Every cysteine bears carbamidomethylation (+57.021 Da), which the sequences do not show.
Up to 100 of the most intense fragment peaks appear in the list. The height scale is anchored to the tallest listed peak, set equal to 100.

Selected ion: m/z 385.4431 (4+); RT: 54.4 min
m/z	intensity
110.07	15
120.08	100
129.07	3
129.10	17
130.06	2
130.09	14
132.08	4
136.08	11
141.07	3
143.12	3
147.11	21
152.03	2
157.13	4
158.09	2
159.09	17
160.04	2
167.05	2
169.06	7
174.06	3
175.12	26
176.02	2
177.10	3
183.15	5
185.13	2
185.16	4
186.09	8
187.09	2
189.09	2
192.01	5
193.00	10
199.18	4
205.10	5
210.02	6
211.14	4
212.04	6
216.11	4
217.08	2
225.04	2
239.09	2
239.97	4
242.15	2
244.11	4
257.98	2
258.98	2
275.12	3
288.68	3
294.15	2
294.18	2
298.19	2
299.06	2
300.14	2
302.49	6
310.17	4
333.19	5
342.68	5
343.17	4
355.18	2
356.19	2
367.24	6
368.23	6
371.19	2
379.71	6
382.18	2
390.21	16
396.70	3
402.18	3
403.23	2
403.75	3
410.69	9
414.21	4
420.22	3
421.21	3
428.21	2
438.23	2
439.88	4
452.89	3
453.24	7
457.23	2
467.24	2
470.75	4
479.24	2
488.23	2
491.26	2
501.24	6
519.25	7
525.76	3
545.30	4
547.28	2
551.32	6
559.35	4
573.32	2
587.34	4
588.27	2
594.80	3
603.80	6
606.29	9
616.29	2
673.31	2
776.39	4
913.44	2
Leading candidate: FGQGVHHGLSEGWK - confident
Monoisotopic mass: 1537.7426 Da
Precursor mass error: +0.4 ppm
Share of listed intensity explained: 54%
Cleavages seen: 11 of 13
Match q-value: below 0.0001
From protein: Suprabasin (SBSN, Q6UWP8)
Precursor neutral mass: 1537.743 Da
Order not fixed by the main ion series: F1-G2, G4-V5
Annotated peaks:
110.07,Imm-H
120.08,Imm-F
129.10,y_1-H2O
130.09,y_1-NH3
147.11,y_1
158.09,GQ-CO internal
159.09,Imm-W
177.10,a_2
186.09,GQ internal
187.09,b_2-H2O
189.09,SE-CO internal
205.10,b_2
216.11,GW-CO internal
217.08,SE internal
244.11,GW internal
275.12,HH internal
294.15,GVH internal
333.19,y_2
382.18,b_7++
390.21,y_3
402.18,b_8-NH3++
410.69,b_8++
457.23,y_8++
467.24,b_9++
501.24,y_4-H2O
519.25,y_4
525.76,y_9++
588.27,y_5-H2O
594.80,y_11-H2O++
603.80,y_11++
606.29,y_5
776.39,y_7

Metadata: Taxon: Homo sapiens. The sample: material: reconstructed human epidermis. Enzyme: trypsin. The mass spectrometer was Q Exactive HF.